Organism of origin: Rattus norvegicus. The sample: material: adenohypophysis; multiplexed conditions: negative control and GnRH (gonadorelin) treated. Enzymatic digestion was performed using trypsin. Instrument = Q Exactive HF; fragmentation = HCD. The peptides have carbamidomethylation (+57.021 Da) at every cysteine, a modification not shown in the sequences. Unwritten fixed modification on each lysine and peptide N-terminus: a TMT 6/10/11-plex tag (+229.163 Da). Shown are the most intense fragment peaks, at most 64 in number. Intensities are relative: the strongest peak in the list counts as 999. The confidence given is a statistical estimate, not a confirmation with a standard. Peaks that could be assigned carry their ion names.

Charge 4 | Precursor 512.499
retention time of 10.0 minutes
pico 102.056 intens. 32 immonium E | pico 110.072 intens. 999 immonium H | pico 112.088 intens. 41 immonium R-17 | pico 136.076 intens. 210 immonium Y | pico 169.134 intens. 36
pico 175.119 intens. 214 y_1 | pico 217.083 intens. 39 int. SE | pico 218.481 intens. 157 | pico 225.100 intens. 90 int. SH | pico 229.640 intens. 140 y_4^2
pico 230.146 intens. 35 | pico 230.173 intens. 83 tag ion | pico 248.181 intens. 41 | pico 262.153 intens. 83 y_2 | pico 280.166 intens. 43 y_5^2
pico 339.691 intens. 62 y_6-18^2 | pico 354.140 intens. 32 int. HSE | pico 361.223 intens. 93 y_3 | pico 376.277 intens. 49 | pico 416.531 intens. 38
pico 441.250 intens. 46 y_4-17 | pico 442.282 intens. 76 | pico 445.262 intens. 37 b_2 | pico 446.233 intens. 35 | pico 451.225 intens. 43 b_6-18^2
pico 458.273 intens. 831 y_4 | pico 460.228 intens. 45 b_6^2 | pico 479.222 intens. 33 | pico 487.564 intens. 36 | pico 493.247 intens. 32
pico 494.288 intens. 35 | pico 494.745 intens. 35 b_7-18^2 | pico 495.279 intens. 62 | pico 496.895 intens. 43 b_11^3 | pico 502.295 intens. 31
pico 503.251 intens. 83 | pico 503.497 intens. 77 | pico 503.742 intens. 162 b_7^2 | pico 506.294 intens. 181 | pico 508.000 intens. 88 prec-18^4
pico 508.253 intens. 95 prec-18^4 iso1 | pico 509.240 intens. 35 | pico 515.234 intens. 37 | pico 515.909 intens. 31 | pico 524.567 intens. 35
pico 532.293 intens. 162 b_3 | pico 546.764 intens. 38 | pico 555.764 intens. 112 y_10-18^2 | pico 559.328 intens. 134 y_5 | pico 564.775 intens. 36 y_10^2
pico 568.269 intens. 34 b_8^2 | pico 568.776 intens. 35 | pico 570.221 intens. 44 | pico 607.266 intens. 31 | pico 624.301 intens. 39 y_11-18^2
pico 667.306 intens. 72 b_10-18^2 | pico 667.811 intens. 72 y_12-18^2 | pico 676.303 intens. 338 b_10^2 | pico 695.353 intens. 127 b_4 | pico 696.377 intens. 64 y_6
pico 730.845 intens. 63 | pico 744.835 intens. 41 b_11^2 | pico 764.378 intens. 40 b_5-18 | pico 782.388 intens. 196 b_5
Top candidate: NTSYSHSETDHTPVSR
Estimated confidence: secure, 99%
Elemental formula: C82[13C]4H132N25[15N]O32; Monoisotopic mass: 2045.9606 Da; Intensity explained: 78%; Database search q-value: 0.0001; From protein: Sentrin-specific protease 7 (Senp7, D3ZF42); Protein's organism: Rattus norvegicus; Order taken from the database: N1-T2, T9-D10